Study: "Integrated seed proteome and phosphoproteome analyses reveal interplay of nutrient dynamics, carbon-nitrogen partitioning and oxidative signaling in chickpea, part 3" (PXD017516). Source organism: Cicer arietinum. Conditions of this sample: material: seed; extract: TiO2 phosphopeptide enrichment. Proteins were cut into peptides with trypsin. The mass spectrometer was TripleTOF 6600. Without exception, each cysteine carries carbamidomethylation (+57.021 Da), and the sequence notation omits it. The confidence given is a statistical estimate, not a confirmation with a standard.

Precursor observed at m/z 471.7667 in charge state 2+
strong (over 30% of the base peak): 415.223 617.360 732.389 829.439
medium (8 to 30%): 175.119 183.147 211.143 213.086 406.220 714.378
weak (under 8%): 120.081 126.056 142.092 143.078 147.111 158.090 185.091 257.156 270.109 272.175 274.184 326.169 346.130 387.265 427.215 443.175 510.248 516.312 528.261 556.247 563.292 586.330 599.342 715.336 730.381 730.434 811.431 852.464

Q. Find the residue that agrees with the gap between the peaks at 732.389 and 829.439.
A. Delta = 97.050; match: proline (P) (residue mass 97.053).

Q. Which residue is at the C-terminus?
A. R = arginine.

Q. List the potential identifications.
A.
* LPDTEIVR 0.99

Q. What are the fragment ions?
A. {"158.090": "y1-NH3", "175.119": "y1", "183.147": "a2", "185.091": "internal PD-CO", "211.143": "b2", "213.086": "internal PD", "257.156": "y2-NH3", "274.184": "y2", "326.169": "b3", "406.220": "y7-H2O^2+", "415.223": "y7^2+", "427.215": "b4", "443.175": "internal PDTE", "516.312": "y4", "599.342": "y5-H2O", "617.360": "y5", "714.378": "y6-H2O", "732.389": "y6", "811.431": "y7-H2O", "829.439": "y7"}